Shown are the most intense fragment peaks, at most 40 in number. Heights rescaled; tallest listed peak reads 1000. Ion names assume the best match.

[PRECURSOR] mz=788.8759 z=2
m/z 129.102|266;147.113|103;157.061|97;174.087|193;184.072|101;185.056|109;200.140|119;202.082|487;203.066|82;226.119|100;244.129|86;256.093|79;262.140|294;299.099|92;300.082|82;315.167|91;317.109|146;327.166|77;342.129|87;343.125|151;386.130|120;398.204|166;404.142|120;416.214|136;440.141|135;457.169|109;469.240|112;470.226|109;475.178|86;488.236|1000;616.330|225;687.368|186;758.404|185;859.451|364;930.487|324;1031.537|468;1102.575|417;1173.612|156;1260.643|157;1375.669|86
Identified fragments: 488.236 [y4], 202.082 [b2], 1031.537 [y10], 1102.575 [y11], 859.451 [y8], 930.487 [y9], 262.140 [y2], 129.102 [y1-H2O], 616.330 [y5], 174.087 [a2], 687.368 [y6], 758.404 [y7], 1260.643 [y13], 1173.612 [y12], 317.109 [b3], 404.142 [b4], 386.130 [b4-H2O], 200.140 [internal-AK], 470.226 [y4-H2O], 457.169 [b5-H2O], 185.056 [b2-NH3], 147.113 [y1], 184.072 [b2-H2O], 299.099 [b3-H2O], 315.167 [internal-AATA], 342.129 [internal-PED], 475.178 [b5], 244.129 [y2-H2O], 1375.669 [y14], 300.082 [b3-NH3], 203.066 [internal-SD]
Candidate: NSDSAATATAAKPEDK
Confidence: 99%
Mods: none
Share of listed intensity explained: 86%
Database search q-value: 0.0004
Source protein: NADH dehydrogenase [ubiquinone] 1 beta subcomplex subunit 11, mitochondrial (LOC118266694, A0A2H1VIK0)
Species: Spodoptera frugiperda
Measured neutral mass: 1575.737 Da
Order not shown by the fragments: N1-S2, P13-E14

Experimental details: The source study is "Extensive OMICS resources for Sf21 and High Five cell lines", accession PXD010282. Species in the dataset: Spodoptera frugiperda and Trichoplusia ni. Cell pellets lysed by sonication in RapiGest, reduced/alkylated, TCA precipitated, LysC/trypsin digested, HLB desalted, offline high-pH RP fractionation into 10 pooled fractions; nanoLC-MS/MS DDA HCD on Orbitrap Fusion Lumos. The sample: strain: Sf21; material: cells; extract: tryptic peptides, high pH reversed-phase prefractionated; method: MaxQuant Andromeda peak list, HCD FTMS. The enzyme used for digestion was trypsin. Processing: isotope clusters collapsed and converted to charge 1; other peaks left as measured.